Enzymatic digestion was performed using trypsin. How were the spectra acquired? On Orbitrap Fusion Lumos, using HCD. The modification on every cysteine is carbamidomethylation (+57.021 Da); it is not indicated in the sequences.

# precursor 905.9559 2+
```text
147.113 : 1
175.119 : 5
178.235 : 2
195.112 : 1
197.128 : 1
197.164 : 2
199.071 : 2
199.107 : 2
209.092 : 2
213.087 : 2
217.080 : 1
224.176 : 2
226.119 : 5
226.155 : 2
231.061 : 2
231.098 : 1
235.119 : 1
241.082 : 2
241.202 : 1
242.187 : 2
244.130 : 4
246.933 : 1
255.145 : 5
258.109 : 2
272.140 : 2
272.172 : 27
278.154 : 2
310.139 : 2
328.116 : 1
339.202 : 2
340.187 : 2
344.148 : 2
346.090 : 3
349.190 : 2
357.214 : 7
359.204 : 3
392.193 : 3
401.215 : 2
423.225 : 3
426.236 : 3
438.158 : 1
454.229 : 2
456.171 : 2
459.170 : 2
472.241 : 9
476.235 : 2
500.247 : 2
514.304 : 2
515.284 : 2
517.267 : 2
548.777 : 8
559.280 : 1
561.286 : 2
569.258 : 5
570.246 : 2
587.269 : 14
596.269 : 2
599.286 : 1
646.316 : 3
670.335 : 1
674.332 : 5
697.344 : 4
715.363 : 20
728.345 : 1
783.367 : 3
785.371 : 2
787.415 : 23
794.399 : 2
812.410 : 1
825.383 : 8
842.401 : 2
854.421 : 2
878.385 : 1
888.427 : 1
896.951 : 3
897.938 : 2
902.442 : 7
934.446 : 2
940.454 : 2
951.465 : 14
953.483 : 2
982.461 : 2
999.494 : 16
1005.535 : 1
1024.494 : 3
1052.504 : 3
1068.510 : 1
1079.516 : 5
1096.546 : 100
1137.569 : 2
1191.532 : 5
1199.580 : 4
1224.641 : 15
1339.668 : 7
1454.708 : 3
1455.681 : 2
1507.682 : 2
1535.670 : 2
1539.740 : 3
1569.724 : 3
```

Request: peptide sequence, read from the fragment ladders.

The neutral mass calculated from the precursor m/z 905.9559 and charge 2+ is 1809.897 Da.

y series (read from the C-terminus; start 19.018, water plus a proton):
y1 175.119: +156.101 = R
y2 272.172: +97.053 = P
y3 401.215: +129.043 = E
y4 514.304: +113.089 = L/I
y5 674.332: +160.028 = C(+57.02)
y6 787.415: +113.083 = L/I
y7 902.442: +115.027 = D
y8 999.494: +97.052 = P
y9 1096.546: +97.052 = P
y10 1224.641: +128.095 = K
y11 1339.668: +115.027 = D
y12 1454.708: +115.040 = D
y13 1569.724: +115.016 = D
End of the y ladder to MH+: 241.18 = possibly K + L/I (order not shown)

b-ion series, N-terminus onward, starting at 1.007 (a proton):
b2 242.187: +241.180 = possibly K + L/I (order not shown)
b3 357.214: +115.027 = D
b4 472.241: +115.027 = D
b5 587.269: +115.028 = D
b6 715.363: +128.094 = K
b7 812.410: +97.047 = P
b9 1024.494: +212.084 = possibly D + P (order not shown)
b10 1137.569: +113.075 = L/I
b(n) 1539.740: +402.171 = a gap of unknown composition
Remainder from the last b ion to MH+ minus water: 253.15 = possibly P + R (order not shown)

These steps get as far as <gap 241.180>DDDKPPDLCLEPR, leaving the gaps open. Leu and Ile weigh the same, so both are written L.

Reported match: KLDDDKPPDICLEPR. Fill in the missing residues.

Gap 241.180 -> KL (241.179)
Its calculated mass is 1809.893 Da, and the precursor gives 1809.897.

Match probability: 0.99
Peaks accounted for:
1096.546 → y9
272.172 → y2
787.415 → y6
715.363 → b6
999.494 → y8
1224.641 → y10
587.269 → b5
472.241 → b4
548.777 → y9++
357.214 → b3
902.442 → y7
1339.668 → y11
569.258 → b5-H2O
175.119 → y1
1079.516 → y9-NH3
255.145 → y2-NH3
674.332 → y5
244.130 → internal DK
896.951 → p-H2O++
1454.708 → y12
423.225 → internal PPDI
1539.740 → b13
1569.724 → y13
346.090 → internal DDD
1024.494 → b9
459.170 → internal LDDD
454.229 → b4-H2O
242.187 → b2
340.187 → b3-NH3
224.176 → b2-H2O
982.461 → y8-NH3
1137.569 → b10
231.061 → internal DD
401.215 → y3
310.139 → internal PPD
570.246 → b5-NH3
339.202 → b3-H2O
344.148 → internal LDD
226.155 → internal KP
794.399 → b7-H2O
213.087 → internal PD
514.304 → y4
500.247 → y8++
785.371 → y13++
670.335 → y11++
812.410 → b7
195.112 → internal PP
599.286 → internal PDICL